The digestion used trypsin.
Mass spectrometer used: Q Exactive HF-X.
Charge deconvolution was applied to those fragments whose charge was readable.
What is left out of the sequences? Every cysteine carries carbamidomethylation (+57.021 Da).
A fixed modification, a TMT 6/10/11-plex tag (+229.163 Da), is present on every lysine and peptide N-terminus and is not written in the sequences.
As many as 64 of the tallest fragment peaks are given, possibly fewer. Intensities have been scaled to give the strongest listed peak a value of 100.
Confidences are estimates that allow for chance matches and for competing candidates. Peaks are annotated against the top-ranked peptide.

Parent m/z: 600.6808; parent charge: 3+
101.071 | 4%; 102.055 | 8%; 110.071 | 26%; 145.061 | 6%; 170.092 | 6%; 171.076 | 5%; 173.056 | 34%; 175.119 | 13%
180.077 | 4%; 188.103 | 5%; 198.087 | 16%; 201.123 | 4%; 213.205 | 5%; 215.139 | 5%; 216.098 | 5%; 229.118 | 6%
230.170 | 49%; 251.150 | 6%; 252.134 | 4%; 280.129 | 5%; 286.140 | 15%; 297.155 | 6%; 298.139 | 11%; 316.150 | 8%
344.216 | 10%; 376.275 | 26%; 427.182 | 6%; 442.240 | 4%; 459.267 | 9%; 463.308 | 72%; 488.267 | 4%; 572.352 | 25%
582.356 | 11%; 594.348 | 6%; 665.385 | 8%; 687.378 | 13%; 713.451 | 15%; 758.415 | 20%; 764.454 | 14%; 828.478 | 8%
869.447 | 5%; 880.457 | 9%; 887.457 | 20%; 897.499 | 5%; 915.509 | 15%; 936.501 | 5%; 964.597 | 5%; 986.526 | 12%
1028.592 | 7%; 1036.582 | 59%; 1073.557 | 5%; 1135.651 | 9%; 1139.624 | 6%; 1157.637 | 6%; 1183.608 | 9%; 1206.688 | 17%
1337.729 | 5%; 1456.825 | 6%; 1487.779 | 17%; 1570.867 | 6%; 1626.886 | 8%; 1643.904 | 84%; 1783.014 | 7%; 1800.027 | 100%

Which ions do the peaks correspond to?
y1	376.275
y2	463.308
y3	594.348
y4	665.385
y5	764.454
y7	936.501
y9	1456.825
b1	344.216
b5	1036.582
b6	1135.651
b7	1206.688
b8	1337.729
precursor	1800.027
int. DVA	286.140
tag ion	230.170

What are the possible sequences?
NYKGDVAMSK [99%]

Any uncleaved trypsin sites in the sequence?
Yes; the enzyme missed 1, after K3.

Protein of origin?
AP-1 complex subunit mu-2 (AP1M2, Q9Y6Q5), residues 20 to 29.

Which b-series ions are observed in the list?
b1, b5, b6, b7 and b8.